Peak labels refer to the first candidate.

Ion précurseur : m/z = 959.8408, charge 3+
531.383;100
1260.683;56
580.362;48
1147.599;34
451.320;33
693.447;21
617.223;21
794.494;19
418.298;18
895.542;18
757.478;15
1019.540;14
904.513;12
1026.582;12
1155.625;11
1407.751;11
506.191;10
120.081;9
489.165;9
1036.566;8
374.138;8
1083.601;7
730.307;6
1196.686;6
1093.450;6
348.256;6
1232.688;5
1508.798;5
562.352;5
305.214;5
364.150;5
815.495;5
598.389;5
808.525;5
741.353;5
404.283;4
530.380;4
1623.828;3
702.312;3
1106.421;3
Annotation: 451.320 is y1 +K(tmtpro), 580.362 is y2 +E, 693.447 is y3 +L, 794.494 is y4 +T, 895.542 is y5 +T, 1026.582 is y6 +M, 1155.625 is y7 +E, 418.298 is b1 +(tmtpro)-L, 531.383 is b2 +I, 757.478 is b4 +PE, 904.513 is b5 +M(ox), 1019.540 is b6 +D, 1147.599 is b7 +Q, 1260.683 is b8 +I, 1407.751 is b9 +F, 1508.798 is b10 +T, 1623.828 is b11 +D, 562.352 is y2-H2O, 1083.601 is b7-CH4SO, 1196.686 is b8-CH4SO, 1232.688 is a8, 364.150 is internal FTD, 374.138 is internal PEM(ox), 489.165 is internal PEM(ox)D, 617.223 is internal PEM(ox)DQ, 730.307 is internal PEM(ox)DQI, 120.081 is F immonium, 305.214 is whole tag
Sequences that fit:
1. (tmtpro)-LIPEM(ox)DQIFTDVEMTTLEK(tmtpro) (very high)
Formula: C115[13C]14H211N23[15N]4O41S2
Calculated monoisotopic mass: 2876.5048 Da
Matched intensity: 89%
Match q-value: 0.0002
Protein: Hypoxia up-regulated protein 1 (Hyou1, Q63617)
Organism: Rattus norvegicus
Measured neutral mass: 2876.501 Da
Order taken from the database: P3-E4

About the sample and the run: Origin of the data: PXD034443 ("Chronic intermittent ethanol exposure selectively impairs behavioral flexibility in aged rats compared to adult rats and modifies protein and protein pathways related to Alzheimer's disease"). Taxon: Rattus norvegicus. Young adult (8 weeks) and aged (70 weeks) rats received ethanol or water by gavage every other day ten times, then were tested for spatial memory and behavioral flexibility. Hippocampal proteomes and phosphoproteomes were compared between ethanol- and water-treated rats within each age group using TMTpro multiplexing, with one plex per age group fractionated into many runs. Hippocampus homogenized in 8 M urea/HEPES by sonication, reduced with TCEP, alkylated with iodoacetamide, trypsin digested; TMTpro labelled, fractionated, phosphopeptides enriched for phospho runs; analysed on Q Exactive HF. Conditions of this sample: material: hippocampus; time: aged (70 weeks old at start); tmt mix: ethanol gavage and water gavage rats; fraction: 22. Proteolysis was carried out with trypsin. The mass spectrometer was Q Exactive HF.